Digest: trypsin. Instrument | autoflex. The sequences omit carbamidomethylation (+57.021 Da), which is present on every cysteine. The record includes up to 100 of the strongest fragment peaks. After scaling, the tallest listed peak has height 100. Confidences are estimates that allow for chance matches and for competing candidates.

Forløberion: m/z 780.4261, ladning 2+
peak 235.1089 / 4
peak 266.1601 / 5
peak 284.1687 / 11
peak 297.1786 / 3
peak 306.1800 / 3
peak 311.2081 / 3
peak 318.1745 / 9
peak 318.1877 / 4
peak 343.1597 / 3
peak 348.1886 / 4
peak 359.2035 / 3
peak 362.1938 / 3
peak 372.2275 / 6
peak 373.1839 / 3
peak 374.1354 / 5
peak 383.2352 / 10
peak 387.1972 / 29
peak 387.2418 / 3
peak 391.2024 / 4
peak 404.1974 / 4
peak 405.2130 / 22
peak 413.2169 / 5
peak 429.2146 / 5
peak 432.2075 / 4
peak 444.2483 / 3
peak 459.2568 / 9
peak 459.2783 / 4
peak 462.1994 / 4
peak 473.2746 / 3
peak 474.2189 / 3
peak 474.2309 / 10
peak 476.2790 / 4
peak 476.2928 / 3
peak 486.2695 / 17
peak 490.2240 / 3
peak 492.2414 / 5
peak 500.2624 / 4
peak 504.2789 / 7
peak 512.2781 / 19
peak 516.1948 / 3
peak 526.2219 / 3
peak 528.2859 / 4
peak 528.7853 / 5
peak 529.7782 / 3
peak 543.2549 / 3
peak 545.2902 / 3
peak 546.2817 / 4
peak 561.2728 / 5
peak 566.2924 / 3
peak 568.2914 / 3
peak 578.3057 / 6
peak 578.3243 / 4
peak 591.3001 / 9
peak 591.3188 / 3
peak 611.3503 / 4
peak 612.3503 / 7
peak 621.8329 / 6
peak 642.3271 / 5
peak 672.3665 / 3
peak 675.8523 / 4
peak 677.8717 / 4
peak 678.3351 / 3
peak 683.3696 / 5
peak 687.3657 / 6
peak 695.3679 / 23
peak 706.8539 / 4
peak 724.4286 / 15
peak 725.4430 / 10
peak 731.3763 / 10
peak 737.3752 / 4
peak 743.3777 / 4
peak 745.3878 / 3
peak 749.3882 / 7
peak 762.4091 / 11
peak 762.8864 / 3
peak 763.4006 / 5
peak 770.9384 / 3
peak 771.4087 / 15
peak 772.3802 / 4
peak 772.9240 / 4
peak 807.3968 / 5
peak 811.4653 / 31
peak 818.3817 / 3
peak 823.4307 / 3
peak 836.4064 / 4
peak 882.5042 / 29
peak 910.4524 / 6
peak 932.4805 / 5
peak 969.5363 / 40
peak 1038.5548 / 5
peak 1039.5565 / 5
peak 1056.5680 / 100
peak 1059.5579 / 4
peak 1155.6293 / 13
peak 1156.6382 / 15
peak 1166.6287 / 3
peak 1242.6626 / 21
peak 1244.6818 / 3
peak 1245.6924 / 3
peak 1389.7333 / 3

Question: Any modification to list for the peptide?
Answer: No modification to report.

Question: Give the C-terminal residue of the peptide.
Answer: K = lysine.

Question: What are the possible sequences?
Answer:
1. GIFSVSSASLVEVHK 0.99

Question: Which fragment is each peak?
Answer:
m/z 235.11: int(FS)
m/z 266.16: y2-H2O+
m/z 284.17: y2+
m/z 348.19: int(IFS)
m/z 383.24: y3+
m/z 387.20: b4-H2O+
m/z 405.21: b4+
m/z 486.27: b5-H2O+
m/z 504.28: b5+
m/z 512.28: y4+
m/z 528.79: y10++
m/z 578.32: y11++
m/z 591.32: b6+
m/z 611.35: y5+
m/z 621.83: y12++
m/z 678.34: b7+
m/z 695.37: y13++
m/z 724.43: y6+
m/z 731.38: b8-H2O+
m/z 749.39: b8+
m/z 771.41: prec-H2O++
m/z 811.47: y7+
m/z 836.41: b9+
m/z 882.50: y8+
m/z 969.54: y9+
m/z 1038.55: y10-H2O+
m/z 1039.56: y10-NH3+
m/z 1056.57: y10+
m/z 1155.63: y11+
m/z 1156.64: y11+ isotope
m/z 1242.66: y12+
m/z 1389.73: y13+

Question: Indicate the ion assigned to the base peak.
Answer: For m/z 1056.5680, the assignment is y10+: the last 10 residues (SSASLVEVHK), charge 1+.

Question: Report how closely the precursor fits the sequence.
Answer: We calculate m/z 780.4250, so the error is +1.4 ppm.

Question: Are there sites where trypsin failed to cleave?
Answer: There are none.